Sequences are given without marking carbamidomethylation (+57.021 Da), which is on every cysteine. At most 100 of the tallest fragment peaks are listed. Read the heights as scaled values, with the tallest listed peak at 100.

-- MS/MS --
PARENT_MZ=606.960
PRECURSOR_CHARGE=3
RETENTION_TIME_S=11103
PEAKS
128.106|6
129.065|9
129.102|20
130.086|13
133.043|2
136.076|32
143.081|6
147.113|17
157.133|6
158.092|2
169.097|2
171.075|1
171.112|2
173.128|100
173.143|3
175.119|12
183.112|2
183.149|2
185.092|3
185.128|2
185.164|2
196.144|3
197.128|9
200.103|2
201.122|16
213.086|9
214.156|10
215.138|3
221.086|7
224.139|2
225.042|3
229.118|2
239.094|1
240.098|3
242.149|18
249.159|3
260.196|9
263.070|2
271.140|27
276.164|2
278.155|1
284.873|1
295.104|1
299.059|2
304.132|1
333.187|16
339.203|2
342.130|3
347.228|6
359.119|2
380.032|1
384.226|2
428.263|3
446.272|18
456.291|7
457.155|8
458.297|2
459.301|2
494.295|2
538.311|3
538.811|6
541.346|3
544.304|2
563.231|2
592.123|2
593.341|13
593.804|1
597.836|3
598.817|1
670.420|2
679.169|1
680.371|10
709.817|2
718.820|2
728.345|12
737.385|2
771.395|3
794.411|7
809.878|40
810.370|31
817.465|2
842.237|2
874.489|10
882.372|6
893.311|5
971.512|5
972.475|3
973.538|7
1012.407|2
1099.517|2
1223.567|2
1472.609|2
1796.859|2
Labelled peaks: 175.119 (y(1) +R) | 276.164 (y(2) +T) | 333.187 (y(3) +G) | 446.272 (y(4) +L) | 593.341 (y(5) +F) | 680.371 (y(6) +S) | 794.411 (y(7) +N) | 1223.567 (y(11)) | 143.081 (b(2) +AA) | 271.140 (b(3) +Q) | 384.226 (b(4) +L) | 158.092 (y(1)-NH3) | 428.263 (y(4)-H2O) | 709.817 (y(13)-NH3++)
Candidate: AAQLPDEDANNSFLGTR
P(correct): 0.99
Next best: -
PTMs: none
Calculated monoisotopic mass: 1817.8544 Da
Matched intensity: 19%
Cleavages seen: 11 of 16
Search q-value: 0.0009
Measured neutral mass: 1817.858 Da
Order not fixed by the main ion series: P5-D6, E7-N10

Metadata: Biological source: Trichoplax sp. H2. Sample conditions: material: whole animals. enzyme=trypsin. Acquisition details: instrument Q Exactive, fragmentation HCD.